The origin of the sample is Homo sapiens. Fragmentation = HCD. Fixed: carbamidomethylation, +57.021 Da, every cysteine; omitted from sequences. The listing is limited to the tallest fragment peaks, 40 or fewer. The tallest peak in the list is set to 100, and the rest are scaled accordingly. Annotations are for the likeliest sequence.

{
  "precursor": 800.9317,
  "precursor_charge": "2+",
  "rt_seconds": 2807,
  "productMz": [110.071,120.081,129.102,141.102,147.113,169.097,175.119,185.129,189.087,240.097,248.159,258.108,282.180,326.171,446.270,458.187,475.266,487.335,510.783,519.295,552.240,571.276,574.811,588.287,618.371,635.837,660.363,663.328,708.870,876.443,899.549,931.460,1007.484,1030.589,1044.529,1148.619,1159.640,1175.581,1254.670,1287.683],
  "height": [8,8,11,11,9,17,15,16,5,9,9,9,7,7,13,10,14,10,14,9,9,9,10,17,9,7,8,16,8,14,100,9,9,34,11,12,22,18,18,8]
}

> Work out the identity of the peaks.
{"147.113": "y(1)", "487.335": "y(4)", "618.371": "y(5)", "899.549": "y(8)", "1030.589": "y(9)", "1159.640": "y(10)", "1287.683": "y(11)", "708.870": "y(12)++", "185.129": "b(2)", "571.276": "b(5)", "129.102": "y(1)-H2O", "635.837": "y(11)-NH3++", "141.102": "internal-PA-CO", "169.097": "internal-PA", "240.097": "internal-EQ-H2O", "258.108": "internal-EQ", "282.180": "internal-PAL", "458.187": "internal-AEQE"}

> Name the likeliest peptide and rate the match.
IAEQEMPALMALRK
Conf.: 0.99